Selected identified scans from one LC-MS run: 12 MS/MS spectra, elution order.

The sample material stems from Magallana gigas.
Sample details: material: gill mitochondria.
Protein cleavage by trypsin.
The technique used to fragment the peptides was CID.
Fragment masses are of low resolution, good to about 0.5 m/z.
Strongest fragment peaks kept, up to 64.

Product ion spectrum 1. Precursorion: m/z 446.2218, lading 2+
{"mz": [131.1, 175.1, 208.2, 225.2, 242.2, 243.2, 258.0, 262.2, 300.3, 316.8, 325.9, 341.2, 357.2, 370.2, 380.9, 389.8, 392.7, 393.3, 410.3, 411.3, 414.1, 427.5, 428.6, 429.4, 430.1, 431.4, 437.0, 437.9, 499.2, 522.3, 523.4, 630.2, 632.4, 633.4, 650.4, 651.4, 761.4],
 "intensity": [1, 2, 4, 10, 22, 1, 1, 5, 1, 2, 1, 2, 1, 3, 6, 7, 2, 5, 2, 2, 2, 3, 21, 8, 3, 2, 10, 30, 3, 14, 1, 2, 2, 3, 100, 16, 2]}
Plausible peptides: {"LQQEMSR": "99%"}
Chemical formula: C35H62N12O13S; Bonds covered: 5 of 6
Peak labels: {"y2": 262.2, "y3": 393.3, "y4": 522.3, "y5": 650.4, "y6++": 389.8, "b2": 242.2, "b3": 370.2, "b4": 499.2, "y5-H2O": 632.4, "y5-NH3": 633.4, "y6-NH3": 761.4, "y6-H2O++": 380.9, "b2-NH3": 225.2, "prec-H2O++": 437.0, "y4 13C": 523.4, "y5 13C": 651.4}

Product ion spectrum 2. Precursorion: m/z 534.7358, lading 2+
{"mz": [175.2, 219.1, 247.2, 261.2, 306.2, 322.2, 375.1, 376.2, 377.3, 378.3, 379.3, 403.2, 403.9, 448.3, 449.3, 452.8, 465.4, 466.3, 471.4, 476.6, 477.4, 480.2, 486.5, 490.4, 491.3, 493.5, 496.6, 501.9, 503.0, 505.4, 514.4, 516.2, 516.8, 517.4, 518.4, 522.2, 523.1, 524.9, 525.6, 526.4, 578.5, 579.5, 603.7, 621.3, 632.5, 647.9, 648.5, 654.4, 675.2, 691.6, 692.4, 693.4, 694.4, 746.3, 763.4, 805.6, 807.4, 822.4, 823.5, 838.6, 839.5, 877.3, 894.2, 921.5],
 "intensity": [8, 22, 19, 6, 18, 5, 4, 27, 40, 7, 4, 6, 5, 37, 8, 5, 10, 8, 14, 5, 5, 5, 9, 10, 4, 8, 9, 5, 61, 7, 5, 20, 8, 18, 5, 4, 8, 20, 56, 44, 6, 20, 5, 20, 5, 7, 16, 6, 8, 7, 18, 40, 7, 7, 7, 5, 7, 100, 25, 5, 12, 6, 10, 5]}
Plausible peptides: {"M(ox)VENMAAMR": "99%"}
Chemical formula: C41H73N13O14S3; Bonds covered: 8 of 8
Peak labels: {"y1": 175.2, "y2": 306.2, "y3": 377.3, "y4": 448.3, "y5": 579.5, "y6": 693.4, "y7": 822.4, "y8": 921.5, "b2": 247.2, "b3": 376.2, "b4": 490.4, "b5": 621.3, "b6": 692.4, "b7": 763.4, "b6-NH3": 675.2, "b7-NH3": 746.3, "a2": 219.1, "prec-H2O++": 525.6, "y3 13C": 378.3, "y4 13C": 449.3, "b4 13C": 491.3, "y6 13C": 694.4, "y7 13C": 823.5}

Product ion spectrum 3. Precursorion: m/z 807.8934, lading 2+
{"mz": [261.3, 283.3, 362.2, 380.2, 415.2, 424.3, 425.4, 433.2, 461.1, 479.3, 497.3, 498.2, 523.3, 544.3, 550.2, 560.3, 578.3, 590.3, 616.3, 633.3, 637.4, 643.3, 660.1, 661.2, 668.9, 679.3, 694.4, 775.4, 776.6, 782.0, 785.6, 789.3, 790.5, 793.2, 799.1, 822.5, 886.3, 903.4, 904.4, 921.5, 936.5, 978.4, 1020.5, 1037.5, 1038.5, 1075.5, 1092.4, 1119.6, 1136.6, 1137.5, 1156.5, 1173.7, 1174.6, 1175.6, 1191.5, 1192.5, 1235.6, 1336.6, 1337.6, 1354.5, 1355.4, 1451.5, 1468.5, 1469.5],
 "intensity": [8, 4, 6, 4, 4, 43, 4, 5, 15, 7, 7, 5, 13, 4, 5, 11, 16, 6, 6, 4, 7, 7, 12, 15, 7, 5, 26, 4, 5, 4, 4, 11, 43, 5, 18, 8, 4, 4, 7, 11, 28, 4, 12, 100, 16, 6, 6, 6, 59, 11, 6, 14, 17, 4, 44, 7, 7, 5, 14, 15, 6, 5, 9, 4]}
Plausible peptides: {"YDTVVTNQGNVYNK": "99%"}
Chemical formula: C70H107N19O25; Bonds covered: 11 of 13
Peak labels: {"y3": 424.3, "y4": 523.3, "y5": 637.4, "y6": 694.4, "y7": 822.5, "y8": 936.5, "y9": 1037.5, "y10": 1136.6, "y11": 1235.6, "y12++": 668.9, "b3": 380.2, "b4": 479.3, "b5": 578.3, "b6": 679.3, "b8": 921.5, "b9": 978.4, "b10": 1092.4, "b11": 1191.5, "b12": 1354.5, "y9-NH3": 1020.5, "y10-NH3": 1119.6, "y12-H2O++": 660.1, "b3-H2O": 362.2, "b4-H2O": 461.1, "b5-H2O": 560.3, "b6-H2O": 661.2, "b7-H2O": 775.4, "b8-H2O": 903.4, "b8-NH3": 904.4, "b10-NH3": 1075.5, "b11-H2O": 1173.7, "b11-NH3": 1174.6, "b12-H2O": 1336.6, "b12-NH3": 1337.6, "prec-H2O++": 799.1, "y3 13C": 425.4, "y9 13C": 1038.5, "y10 13C": 1137.5, "b11-NH3 13C": 1175.6, "b11 13C": 1192.5, "b12 13C": 1355.4}

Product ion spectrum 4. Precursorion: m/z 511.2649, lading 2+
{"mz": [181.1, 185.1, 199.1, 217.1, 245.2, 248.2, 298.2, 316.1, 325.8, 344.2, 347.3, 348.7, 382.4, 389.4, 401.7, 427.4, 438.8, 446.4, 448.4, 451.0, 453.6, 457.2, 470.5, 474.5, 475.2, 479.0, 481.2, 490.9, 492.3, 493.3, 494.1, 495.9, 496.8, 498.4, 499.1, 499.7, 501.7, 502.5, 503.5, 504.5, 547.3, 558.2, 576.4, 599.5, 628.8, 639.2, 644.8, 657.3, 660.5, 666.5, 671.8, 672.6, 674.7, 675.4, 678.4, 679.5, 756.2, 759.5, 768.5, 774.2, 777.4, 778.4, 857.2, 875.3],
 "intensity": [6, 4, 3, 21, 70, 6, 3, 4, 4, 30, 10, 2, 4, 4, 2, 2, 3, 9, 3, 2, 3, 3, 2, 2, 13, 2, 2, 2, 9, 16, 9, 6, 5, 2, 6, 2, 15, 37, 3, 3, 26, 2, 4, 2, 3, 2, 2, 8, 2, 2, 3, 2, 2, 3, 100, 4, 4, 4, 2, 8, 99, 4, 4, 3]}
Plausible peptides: {"DEVMTVVTK": "99%"}
Chemical formula: C43H76N10O16S; Bonds covered: 6 of 8
Peak labels: {"y2": 248.2, "y3": 347.3, "y4": 446.4, "y5": 547.3, "y6": 678.4, "y7": 777.4, "b2": 245.2, "b3": 344.2, "b4": 475.2, "b5": 576.4, "b6": 675.4, "y7-H2O": 759.5, "b4-H2O": 457.2, "b5-H2O": 558.2, "b6-H2O": 657.3, "a2": 217.1, "a3": 316.1, "prec-H2O++": 502.5, "y6 13C": 679.5, "y7 13C": 778.4}

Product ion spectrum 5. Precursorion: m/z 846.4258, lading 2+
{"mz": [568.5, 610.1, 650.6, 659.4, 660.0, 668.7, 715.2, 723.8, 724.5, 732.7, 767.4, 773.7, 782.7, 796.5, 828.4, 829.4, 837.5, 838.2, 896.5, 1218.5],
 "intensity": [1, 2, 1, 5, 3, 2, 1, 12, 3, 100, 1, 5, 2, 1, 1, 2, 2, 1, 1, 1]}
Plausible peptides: {"LDPAKRDEFMNEVK": "90%"}
Chemical formula: C73H118N20O24S; Bonds covered: 4 of 13
Peak labels: {"y12++": 732.7, "b7": 796.5, "b11++": 659.4, "b13++": 773.7, "y12-H2O++ or b12++": 723.8, "prec-H2O++": 837.5}

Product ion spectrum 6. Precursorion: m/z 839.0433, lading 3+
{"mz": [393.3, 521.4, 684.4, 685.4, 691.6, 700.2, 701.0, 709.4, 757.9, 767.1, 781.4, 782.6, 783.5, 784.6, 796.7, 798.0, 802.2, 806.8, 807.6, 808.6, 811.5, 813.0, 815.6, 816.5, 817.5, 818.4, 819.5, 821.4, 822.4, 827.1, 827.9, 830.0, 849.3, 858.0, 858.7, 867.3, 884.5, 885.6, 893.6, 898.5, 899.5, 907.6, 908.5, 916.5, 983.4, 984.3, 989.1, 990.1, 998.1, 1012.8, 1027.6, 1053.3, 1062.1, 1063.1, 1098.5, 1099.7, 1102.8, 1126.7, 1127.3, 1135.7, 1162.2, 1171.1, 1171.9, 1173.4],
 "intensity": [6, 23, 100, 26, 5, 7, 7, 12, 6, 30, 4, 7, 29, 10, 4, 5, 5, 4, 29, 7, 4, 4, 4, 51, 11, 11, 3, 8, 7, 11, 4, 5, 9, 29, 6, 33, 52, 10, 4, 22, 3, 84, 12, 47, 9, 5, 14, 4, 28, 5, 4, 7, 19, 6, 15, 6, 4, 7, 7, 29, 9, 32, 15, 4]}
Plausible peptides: {"AVSDTHM(ox)GTADDSLDVTVYQM(ox)AR": "99%"}
Chemical formula: C102H163N29O41S2; Bonds covered: 9 of 22
Peak labels: {"y3": 393.3, "y4": 521.4, "y5": 684.4, "y6": 783.5, "y7": 884.5, "y9": 1098.5, "b14++": 709.4, "b15++": 767.1, "b16++": 816.5, "b17++": 867.3, "b19++": 998.1, "b20++": 1062.1, "b21++": 1135.7, "b22++": 1171.1, "b9-H2O": 898.5, "b16-H2O++": 807.6, "b17-H2O++": 858.0, "b18-H2O++": 907.6, "b19-H2O++": 989.1, "b22-H2O++": 1162.2, "b18++ or b9": 916.5, "y5 13C": 685.4, "y6 13C": 784.6, "y7 13C": 885.6, "b9-H2O 13C": 899.5}

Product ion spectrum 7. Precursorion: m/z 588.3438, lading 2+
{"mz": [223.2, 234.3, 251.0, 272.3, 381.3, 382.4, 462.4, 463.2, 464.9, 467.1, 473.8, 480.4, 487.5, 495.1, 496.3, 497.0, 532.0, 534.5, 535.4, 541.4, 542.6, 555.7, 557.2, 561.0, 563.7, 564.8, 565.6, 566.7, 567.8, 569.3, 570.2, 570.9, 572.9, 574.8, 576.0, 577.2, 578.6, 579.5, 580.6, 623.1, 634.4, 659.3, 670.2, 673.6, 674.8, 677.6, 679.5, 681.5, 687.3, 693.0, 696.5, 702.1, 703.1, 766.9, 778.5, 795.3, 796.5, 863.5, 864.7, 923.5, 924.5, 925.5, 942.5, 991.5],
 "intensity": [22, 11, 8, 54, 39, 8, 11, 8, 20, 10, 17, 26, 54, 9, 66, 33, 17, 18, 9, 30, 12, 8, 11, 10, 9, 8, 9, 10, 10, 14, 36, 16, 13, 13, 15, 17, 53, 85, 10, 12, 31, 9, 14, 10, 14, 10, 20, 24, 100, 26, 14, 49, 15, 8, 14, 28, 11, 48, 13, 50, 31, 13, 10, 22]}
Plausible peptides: {"LAQGNIVVFSK": "99%"}
Chemical formula: C54H90N14O15; Bonds covered: 6 of 10
Peak labels: {"y2": 234.3, "y3": 381.3, "y4": 480.4, "y8": 863.5, "y9": 991.5, "y9++": 496.3, "y10++": 532.0, "b7": 696.5, "b8": 795.3, "b9": 942.5, "b7-NH3": 679.5, "b8-NH3": 778.5, "y3 13C": 382.4, "b8 13C": 796.5, "y8 13C": 864.7}

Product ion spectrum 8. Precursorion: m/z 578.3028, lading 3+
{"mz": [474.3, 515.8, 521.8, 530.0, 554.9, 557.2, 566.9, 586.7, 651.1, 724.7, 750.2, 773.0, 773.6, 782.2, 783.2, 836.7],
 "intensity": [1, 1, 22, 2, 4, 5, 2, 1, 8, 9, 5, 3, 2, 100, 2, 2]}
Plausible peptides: {"AVDM(ox)ELDATAILGNKR": "90%"}
Chemical formula: C72H125N21O26S; Bonds covered: 5 of 15
Peak labels: {"y10++": 530.0, "y12++": 651.1, "y13++": 724.7, "y14++": 782.2, "y14+++": 521.8, "y15+++": 554.9, "y14-H2O++": 773.0}

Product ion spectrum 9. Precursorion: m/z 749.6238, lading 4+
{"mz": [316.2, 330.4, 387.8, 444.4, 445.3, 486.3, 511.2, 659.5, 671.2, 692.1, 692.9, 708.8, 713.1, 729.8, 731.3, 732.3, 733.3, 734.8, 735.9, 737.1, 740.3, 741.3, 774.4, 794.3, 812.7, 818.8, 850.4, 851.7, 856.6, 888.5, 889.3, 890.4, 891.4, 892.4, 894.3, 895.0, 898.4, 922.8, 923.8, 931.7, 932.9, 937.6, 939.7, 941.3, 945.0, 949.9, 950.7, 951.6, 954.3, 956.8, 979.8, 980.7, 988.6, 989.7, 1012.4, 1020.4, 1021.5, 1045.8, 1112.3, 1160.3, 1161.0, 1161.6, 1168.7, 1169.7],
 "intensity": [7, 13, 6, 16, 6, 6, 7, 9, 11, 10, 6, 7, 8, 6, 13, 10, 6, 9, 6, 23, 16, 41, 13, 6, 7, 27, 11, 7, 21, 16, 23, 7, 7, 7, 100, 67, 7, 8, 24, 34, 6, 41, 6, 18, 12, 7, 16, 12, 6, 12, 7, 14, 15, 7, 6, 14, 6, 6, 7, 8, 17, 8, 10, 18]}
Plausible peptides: {"WENLNLQFKREEQFLMDDSKPAEK": "99%"}
Chemical formula: C133H203N35O42S; Bonds covered: 11 of 23
Peak labels: {"y4": 444.4, "y6++": 330.4, "y7": 774.4, "y7++": 387.8, "y8": 889.3, "y9": 1020.4, "y22+++": 894.3, "y23+++": 937.6, "b2": 316.2, "b7": 898.4, "b11++": 729.8, "b12++": 794.3, "b15++": 988.6, "b17+++": 741.3, "b23+++": 950.7, "y6 or b15+++": 659.5, "y8 13C": 890.4, "y9 13C": 1021.5}

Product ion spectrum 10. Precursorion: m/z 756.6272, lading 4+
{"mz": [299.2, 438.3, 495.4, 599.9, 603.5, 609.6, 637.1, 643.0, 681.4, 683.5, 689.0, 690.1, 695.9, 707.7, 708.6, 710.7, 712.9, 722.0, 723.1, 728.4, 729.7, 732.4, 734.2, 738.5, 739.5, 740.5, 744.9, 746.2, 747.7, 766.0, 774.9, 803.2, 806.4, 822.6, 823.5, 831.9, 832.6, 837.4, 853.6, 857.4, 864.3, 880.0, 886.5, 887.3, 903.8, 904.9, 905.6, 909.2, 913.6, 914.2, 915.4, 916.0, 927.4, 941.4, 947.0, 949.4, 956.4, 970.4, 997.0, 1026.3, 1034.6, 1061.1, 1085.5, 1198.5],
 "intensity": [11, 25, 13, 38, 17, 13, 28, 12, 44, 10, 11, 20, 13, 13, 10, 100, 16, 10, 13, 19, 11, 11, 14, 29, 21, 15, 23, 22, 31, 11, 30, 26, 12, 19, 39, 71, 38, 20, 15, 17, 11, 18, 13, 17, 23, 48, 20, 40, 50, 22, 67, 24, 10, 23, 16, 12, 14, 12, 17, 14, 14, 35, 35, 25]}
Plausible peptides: {"NALAQETEVELYNEFPDQIKLTNDTK": "90%"}
Chemical formula: C132H207N33O48; Bonds covered: 11 of 25
Peak labels: {"y11++": 637.1, "y12++": 710.7, "y13++": 774.9, "y14++": 831.9, "y15++": 913.6, "y17++": 1034.6, "y23+++": 909.2, "y24+++": 947.0, "b3": 299.2, "b7": 728.4, "b8": 857.4, "b9": 956.4, "b10": 1085.5, "b11": 1198.5, "b11++": 599.9, "b12++": 681.4, "b13++": 738.5, "b14++": 803.2, "b16-H2O++": 916.0, "y16++ or y25+++": 970.4}

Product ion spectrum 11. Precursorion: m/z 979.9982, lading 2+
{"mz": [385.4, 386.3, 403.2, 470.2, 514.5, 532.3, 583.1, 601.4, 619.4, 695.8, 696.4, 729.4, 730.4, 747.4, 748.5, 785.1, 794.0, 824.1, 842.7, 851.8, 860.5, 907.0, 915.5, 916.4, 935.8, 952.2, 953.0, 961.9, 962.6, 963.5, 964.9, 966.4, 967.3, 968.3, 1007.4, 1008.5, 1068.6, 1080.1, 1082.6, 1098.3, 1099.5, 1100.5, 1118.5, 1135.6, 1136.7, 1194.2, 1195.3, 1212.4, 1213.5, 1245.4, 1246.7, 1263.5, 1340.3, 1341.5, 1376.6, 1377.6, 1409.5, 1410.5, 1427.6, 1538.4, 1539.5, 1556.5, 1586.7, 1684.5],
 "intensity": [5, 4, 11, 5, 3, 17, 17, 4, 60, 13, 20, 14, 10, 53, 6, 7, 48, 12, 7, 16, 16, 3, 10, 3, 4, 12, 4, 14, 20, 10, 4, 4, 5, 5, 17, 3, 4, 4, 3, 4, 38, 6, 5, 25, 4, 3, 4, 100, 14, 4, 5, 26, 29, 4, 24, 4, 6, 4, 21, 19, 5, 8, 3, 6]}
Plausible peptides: {"(ac)-SQDPILQQFIQSEQQK": "99%"}
Chemical formula: C85H135N23O30; Bonds covered: 13 of 15
Peak labels: {"y3": 403.2, "y4": 532.3, "y5": 619.4, "y6": 747.4, "y7": 860.5, "y8": 1007.4, "y9": 1135.6, "y10": 1263.5, "y11": 1376.6, "y13": 1586.7, "y13++": 794.0, "y14++": 851.8, "y15++": 915.5, "b4": 470.2, "b5": 583.1, "b6": 696.4, "b7": 824.1, "b8": 952.2, "b9": 1099.5, "b10": 1212.4, "b12": 1427.6, "b13": 1556.5, "y5-H2O": 601.4, "y9-NH3": 1118.5, "y10-NH3": 1246.7, "b9-NH3": 1082.6, "b12-H2O": 1409.5, "y6 13C": 748.5, "y8 13C": 1008.5, "b9 13C": 1100.5, "y9 13C": 1136.7, "b10 13C": 1213.5, "y11 13C": 1377.6}

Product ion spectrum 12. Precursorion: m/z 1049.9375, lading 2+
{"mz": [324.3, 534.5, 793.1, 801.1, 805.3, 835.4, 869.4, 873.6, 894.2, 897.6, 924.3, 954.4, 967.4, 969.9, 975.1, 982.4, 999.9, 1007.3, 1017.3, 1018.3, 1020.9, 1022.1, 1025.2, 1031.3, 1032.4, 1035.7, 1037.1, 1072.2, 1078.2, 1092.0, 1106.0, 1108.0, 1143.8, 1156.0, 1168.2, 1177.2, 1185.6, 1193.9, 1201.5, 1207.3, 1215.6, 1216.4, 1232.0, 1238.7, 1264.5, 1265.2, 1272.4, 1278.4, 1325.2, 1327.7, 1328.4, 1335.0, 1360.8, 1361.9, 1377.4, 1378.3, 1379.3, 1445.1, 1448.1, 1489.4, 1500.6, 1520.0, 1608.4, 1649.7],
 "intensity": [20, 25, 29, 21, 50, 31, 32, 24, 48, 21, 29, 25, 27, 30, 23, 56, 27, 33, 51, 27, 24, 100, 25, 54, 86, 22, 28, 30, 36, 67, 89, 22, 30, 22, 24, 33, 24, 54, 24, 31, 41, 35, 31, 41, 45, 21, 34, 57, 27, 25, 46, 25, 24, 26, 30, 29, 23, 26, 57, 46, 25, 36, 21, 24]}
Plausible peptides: {"EMGYEEPELWLENVDDM": "90%"}
Chemical formula: C91H131N19O34S2; Bonds covered: 4 of 16
Peak labels: {"y7": 835.4, "y12": 1489.4, "b9": 1078.2, "b10": 1264.5, "b11": 1377.4, "b11 13C": 1378.3}